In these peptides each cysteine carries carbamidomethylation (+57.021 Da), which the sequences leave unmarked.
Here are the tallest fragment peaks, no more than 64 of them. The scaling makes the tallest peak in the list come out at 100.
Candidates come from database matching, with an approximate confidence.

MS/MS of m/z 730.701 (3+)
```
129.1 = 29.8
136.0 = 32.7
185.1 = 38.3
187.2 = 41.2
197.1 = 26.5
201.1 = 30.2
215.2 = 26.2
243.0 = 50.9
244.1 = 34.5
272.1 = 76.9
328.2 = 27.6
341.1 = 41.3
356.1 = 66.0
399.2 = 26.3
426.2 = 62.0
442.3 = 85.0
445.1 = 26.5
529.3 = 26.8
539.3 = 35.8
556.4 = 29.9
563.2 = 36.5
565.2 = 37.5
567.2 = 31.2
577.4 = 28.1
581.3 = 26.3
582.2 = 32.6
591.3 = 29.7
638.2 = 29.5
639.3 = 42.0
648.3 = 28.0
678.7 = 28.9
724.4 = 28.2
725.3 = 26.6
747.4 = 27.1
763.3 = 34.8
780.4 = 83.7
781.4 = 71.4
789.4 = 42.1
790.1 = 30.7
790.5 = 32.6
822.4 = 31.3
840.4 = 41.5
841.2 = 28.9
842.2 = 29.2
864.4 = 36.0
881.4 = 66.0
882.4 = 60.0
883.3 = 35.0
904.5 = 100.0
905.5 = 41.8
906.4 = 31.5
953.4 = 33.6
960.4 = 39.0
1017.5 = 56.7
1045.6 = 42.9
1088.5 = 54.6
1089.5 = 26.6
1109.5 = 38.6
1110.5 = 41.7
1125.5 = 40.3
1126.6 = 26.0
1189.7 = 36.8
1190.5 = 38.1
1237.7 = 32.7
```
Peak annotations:
129.1	b2
136.0	imm(Y)
215.2	a3
243.0	b3
328.2	a4
356.1	b4
565.2	y4
591.3	y10++
648.3	y5-H2O
763.3	b16++ or y6-NH3
780.4	y6
790.1	y14++
822.4	b9-NH3
881.4	y7
953.4	b10
1109.5	y9
1237.7	y11
Likeliest peptide: GANLQGANLNGADLTNTYLNR
Match confidence: very strong, 99%
Modified residues: none
Formula: C91H148N30O33
Theoretical neutral mass: 2189.0825 Da
Matched intensity: 27%
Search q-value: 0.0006
Source protein: Pentapeptide repeat (Tery_4112, Q10XA4)
Organism: Trichodesmium erythraeum
Precursor neutral mass: 2189.081 Da
Stretches of unproven order: G1-A2, Q5-A7, N8-N10, D13-L14, N16-T17, Y18-R21

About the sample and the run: Sampled organism(s): Trichodesmium erythraeum IMS101. Cleavage enzyme: trypsin. The experiment used Orbitrap Fusion as its mass spectrometer. Low-resolution MS/MS; allow 0.5 m/z on fragment masses.